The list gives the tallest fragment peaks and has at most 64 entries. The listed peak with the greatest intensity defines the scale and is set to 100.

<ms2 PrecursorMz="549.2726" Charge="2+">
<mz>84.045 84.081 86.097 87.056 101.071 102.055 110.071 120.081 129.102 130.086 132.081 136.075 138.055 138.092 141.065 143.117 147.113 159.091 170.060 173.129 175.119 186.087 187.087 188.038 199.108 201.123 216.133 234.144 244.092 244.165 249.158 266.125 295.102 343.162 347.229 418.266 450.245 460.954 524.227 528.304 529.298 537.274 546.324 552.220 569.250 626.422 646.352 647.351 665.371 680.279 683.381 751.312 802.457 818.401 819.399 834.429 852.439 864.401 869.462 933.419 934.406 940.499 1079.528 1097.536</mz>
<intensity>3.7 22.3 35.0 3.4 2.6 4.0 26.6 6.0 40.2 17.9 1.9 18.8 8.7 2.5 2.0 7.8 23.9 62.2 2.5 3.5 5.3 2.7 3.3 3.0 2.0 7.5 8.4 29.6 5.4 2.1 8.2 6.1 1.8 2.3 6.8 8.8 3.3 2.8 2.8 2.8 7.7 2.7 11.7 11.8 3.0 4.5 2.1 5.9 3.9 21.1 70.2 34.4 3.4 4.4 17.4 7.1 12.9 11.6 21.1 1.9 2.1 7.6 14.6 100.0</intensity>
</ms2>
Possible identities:
1. [+27.9949]-EAWHQALSK (prob. 0.90)
Modified residues: formylation on the N-terminus | Formula: C49H72N14O15 | Intensity explained: 79% | Bond coverage: 8 of 8 | From protein: Carboxyl-terminal processing protease (SAMN05444388_101511, A0A1M5GQG6) | Protein positions: 683-691
Peak annotations:
1097.536: prec
683.381: y6
159.091: immonium W
129.102: y1-H2O
86.097: immonium L/I
751.312: b6
234.144: y2
110.071: immonium H
147.113: y1
84.081: immonium K-NH3
680.279: b5
869.462: y7
130.086: y1-NH3
852.439: y7-NH3
552.220: b4
546.324: y5
864.401: b7
418.266: y4
216.133: y2-H2O
529.298: y5-NH3
940.499: y8
201.123: y4-NH3++
347.229: y3
266.125: HQ internal
102.055: immonium E
665.371: y6-H2O
84.045: immonium E-H2O
450.245: HQAL internal
524.227: a4
101.071: immonium Q
934.406: b8-NH3
933.419: b8-H2O

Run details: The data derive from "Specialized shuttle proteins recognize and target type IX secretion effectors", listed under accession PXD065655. The sample derives from Flavobacterium johnsoniae. Sample conditions: strain: CJ1827 (streptomycin-resistant derivative of ATCC 17061); material: cell lysate; medium: Casitone Yeast Extract (CYE); extract: anti-GFP co-immunoprecipitation after DSSO cross-linking. Peptides were generated by digestion with trypsin. The data come from Q Exactive Plus. Fragment peaks have been charge-reduced to 1+ wherever their charge could be determined.